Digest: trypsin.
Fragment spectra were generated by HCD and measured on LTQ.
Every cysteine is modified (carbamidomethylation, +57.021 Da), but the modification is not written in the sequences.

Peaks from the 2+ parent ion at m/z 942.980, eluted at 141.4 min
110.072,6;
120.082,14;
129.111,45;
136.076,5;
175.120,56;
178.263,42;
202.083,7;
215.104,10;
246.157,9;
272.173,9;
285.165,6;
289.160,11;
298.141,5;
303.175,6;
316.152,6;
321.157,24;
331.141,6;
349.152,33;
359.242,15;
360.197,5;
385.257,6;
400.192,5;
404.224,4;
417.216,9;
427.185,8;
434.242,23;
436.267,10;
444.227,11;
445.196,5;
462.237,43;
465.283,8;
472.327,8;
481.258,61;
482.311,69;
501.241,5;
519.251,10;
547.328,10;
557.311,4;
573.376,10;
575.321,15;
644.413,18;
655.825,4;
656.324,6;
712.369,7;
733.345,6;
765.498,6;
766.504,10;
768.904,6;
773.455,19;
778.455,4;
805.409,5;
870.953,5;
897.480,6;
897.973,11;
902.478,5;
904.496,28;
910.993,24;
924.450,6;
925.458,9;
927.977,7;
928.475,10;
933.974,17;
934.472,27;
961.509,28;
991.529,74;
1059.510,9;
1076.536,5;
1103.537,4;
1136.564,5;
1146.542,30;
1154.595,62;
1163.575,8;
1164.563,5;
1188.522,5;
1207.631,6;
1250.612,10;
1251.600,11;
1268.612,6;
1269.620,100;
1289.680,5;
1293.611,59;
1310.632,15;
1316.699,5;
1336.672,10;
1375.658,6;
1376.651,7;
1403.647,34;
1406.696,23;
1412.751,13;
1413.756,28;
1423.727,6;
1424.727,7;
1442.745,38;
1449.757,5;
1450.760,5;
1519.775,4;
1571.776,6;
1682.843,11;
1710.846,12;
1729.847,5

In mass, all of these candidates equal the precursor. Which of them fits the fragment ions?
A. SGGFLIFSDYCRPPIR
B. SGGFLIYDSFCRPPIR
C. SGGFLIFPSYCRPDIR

Answer: A, SGGFLIFSDYCRPPIR. b and y ions with a match: 19 for A, 15 for B and 13 for C.

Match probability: 99%
Ions assigned:
120.082  immonium F
136.076  immonium Y
175.120  y1
202.083  b3
321.157  a4
331.141  b4-18
349.152  b4
385.257  y3
434.242  a5
444.227  b5-18
462.237  b5
465.283  y4-17
482.311  y4
547.328  a6
557.311  b6-18
575.321  b6
655.825  y10^2+
656.324  y10^2+ iso1
712.369  y11^2+
768.904  y12^2+
870.953  y14^2+
924.450  b9
933.974  prec-18^2+
934.472  prec-17^2+
961.509  y7
1059.510  y8-17
1076.536  y8
1146.542  y9-17
1163.575  y9
1293.611  y10-17
1310.632  y10
1375.658  a12
1376.651  a12 iso1
1403.647  b12
1406.696  y11-17
1423.727  y11
1424.727  y11 iso1
1519.775  y12-17
1682.843  a15
1710.846  b15